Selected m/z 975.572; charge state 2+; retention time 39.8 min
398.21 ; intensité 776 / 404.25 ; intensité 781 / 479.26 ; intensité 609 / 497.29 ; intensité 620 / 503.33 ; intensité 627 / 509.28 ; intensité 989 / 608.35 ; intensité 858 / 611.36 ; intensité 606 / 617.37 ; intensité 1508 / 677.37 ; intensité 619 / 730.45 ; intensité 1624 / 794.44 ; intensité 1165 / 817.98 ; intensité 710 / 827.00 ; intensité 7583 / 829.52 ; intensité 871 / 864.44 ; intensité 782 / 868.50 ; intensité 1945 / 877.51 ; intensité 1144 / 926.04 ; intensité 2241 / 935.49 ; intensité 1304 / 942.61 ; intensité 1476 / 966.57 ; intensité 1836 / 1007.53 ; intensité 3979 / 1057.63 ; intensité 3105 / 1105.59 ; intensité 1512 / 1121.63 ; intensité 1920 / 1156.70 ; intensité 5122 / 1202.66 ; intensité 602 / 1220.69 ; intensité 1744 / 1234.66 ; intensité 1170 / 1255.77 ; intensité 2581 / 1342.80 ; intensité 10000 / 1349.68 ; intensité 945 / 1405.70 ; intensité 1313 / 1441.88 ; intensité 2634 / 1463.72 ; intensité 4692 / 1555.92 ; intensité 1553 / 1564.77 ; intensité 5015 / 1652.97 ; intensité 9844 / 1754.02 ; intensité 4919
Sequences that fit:
1. VPTPNVSVVDLVINVEKK - near certain, 99%
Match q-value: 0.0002; Residues whose order the peaks leave open: E16-K18
Peak identities:
| m/z | ion |
|---|---|
| 404.25 | y3 +EKK |
| 503.33 | y4 +V |
| 617.37 | y5 +N |
| 730.45 | y6 +I |
| 829.52 | y7 +V |
| 942.61 | y8 +L |
| 1057.63 | y9 +D |
| 1156.70 | y10 +V |
| 1255.77 | y11 +V |
| 1342.80 | y12 +S |
| 1441.88 | y13 +V |
| 1555.92 | y14 +N |
| 1652.97 | y15 +P |
| 827.00 | y15 2+ |
| 1754.02 | y16 +T |
| 877.51 | y16 2+ |
| 926.04 | y17 2+ +P |
| 509.28 | b5 |
| 608.35 | b6 +V |
| 794.44 | b8 +SV |
| 1121.63 | b11 +VDL |
| 1220.69 | b12 +V |
| 817.98 | y15-H2O 2+ |
| 868.50 | y16-H2O 2+ |
| 677.37 | b7-H2O |
| 966.57 | precursor-H2O 2+ |
| 398.21 | int PNVS |
Apparently also in the isolation window: LTGITGGDQVAAAMGIYGPR (2+, m/z 974.50): y8 864.44, y9 935.49, y11 1105.59, y14 1405.70

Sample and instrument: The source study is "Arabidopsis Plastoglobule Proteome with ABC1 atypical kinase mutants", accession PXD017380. Taxonomy: Arabidopsis thaliana. Sample conditions: strain: Col-0; time: 2.5 weeks growth; medium: soil, 16 hour photoperiod. Digestion protease: trypsin. What were the spectra measured on? Q Exactive.